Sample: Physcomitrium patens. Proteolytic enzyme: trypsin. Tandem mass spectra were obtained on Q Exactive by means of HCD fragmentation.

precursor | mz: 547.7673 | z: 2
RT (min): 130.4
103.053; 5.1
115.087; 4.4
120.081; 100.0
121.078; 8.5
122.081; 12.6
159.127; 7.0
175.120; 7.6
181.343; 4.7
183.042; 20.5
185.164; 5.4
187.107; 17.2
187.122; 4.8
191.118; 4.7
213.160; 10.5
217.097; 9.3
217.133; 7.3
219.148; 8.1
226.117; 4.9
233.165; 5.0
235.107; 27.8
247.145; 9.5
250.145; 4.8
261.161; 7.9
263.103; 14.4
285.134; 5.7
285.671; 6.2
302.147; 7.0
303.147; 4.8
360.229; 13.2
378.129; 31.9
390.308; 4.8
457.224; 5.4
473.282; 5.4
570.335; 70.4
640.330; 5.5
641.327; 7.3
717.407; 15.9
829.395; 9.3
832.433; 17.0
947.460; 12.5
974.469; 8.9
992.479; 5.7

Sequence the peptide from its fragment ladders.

For the precursor at m/z 547.7673 in charge state 2+, the neutral mass is 1093.520 Da.

y ions read from the C-terminal end; the starting point is water plus a proton (19.018):
y1 175.120: +156.102 = R
y 473.282: +298.162 = an open gap
y 570.335: +97.053 = P
y 717.407: +147.072 = F
y 832.433: +115.026 = D
y 947.460: +115.027 = D
Going from the last y ion to the whole peptide (MH+): 147.07 = F

Take a proton (1.007) as the start and read the b series from the N-terminus:
b2 263.103: +262.096 = possibly D + F, or M + M
b3 378.129: +115.026 = D

That gives FDDFP[298.162]R; these steps do not settle the rest.

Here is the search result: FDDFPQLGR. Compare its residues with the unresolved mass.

QLG weighs 298.164, for the gap of 298.162.
The peptide's calculated mass is 1093.519 Da.

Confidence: 99%
Assignments: 175.120 (y_1 +R), 473.282 (y_4 +QLG), 570.335 (y_5 +P), 285.671 (y_5^2), 717.407 (y_6 +F), 832.433 (y_7 +D), 947.460 (y_8 +D), 263.103 (b_2 +FD), 378.129 (b_3 +D), 235.107 (a_2), 226.117 (int PQ), 120.081 (imm. F)